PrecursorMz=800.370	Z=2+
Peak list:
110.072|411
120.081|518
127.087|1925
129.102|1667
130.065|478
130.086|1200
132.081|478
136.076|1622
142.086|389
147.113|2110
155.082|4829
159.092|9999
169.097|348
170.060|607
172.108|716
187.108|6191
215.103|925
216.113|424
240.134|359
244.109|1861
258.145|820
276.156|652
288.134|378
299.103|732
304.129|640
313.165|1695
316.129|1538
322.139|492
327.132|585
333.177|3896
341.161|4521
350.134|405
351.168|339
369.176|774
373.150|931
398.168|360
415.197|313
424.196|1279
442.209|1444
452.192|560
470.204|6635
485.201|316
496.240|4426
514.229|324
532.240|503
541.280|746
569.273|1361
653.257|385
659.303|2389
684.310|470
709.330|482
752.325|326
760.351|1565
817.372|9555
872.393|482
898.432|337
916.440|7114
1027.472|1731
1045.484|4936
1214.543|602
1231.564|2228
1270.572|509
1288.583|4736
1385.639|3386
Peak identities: 147.113 [y1]; 276.156 [y2]; 333.177 [y3]; 496.240 [y4]; 659.303 [y5]; 760.351 [y6]; 817.372 [y7]; 916.440 [y8]; 1045.484 [y9]; 1231.564 [y10]; 1288.583 [y11]; 1385.639 [y12]; 215.103 [b2]; 369.176 [b4]; 129.102 [y1-H2O]; 130.086 [y1-NH3]; 258.145 [y2-H2O]; 898.432 [y8-H2O]; 1027.472 [y9-H2O]; 1214.543 [y10-NH3]; 1270.572 [y11-H2O]; 351.168 [b4-H2O]; 187.108 [a2]; 127.087 [PG-CO internal]; 155.082 [PG internal]; 216.113 [GW-CO internal]; 244.109 [GW internal]; 288.134 [WE-CO internal]; 304.129 [GTY-H2O internal]; 316.129 [WE internal]; 322.139 [GTY internal]; 327.132 [YY internal]; 341.161 [PGW internal]; 350.134 [YGE internal]; 373.150 [GWE internal]; 415.197 [WEV internal]; 470.204 [PGWE internal]; 485.201 [GTYY internal]; 569.273 [PGWEV internal]; 136.076 [immonium Y]; 159.092 [immonium W]
Candidates:
#1 DVPGWEVGTYYGEK (99%)
Formula: C74H102N16O24
Theoretical neutral mass: 1598.7253 Da
Intensity explained: 88%
Cleavages seen: 12 of 13
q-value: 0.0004
Measured neutral mass: 1598.725 Da
Order taken from the database: D1-V2

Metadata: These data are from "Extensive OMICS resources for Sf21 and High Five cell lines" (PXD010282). Species listed for the study: Spodoptera frugiperda and Trichoplusia ni. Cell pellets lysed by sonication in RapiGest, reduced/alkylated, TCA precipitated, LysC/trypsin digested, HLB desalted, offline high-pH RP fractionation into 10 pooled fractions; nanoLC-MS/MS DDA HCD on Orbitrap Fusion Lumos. Recorded for this sample: strain: Sf21; material: cells; extract: tryptic peptides, high pH reversed-phase prefractionated; method: MaxQuant Andromeda peak list, HCD FTMS. Digested with trypsin. These are deconvoluted peaks, so an ion of higher charge, the precursor included, can appear at its 1+ m/z.